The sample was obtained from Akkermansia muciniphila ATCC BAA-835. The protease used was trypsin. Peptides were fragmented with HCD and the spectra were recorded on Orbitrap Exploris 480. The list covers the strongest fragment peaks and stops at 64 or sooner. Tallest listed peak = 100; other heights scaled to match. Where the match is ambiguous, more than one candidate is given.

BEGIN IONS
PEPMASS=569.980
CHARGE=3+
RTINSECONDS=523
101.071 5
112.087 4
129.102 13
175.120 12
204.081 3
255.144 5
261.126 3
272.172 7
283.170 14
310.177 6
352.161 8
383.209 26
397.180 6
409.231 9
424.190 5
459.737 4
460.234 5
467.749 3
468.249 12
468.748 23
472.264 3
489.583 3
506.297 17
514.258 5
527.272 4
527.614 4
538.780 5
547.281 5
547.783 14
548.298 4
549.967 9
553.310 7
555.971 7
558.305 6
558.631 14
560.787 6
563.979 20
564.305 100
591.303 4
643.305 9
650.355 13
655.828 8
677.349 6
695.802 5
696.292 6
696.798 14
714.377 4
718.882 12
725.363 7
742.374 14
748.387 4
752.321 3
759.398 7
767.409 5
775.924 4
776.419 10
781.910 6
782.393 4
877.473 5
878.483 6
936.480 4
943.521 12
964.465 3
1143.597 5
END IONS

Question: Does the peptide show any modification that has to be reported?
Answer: No reportable modification.

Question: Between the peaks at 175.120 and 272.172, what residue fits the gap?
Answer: The gap equals 97.052 and corresponds to proline (P), which has a residue mass of 97.053.

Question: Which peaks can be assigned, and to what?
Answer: y1+ 175.120 | y2+ 272.172 | y3+ 409.231 | y4++ 283.170 | y6++ 383.209 | y9++ 547.783 | y10++ 591.303 | y11++ 655.828 | y12+++ 489.583 | b8+ 943.521 | b8++ 472.264 | b10+ 1143.597 | b11++ 650.355 | b12++ 718.882 | b13++ 767.409 | y2-NH3+ 255.144 | y5-NH3+ 677.349 | y6-NH3+ 748.387 | y8-NH3+ 964.465 | y9-H2O++ 538.780 | y12-NH3++ 725.363 | y13-NH3++ 781.910 | p-H2O+++ 563.979 | p-NH3+++ 564.305 | imm R-NH3 112.087

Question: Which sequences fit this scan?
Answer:
1) KIRESLSEAERHPR (confident, 99%)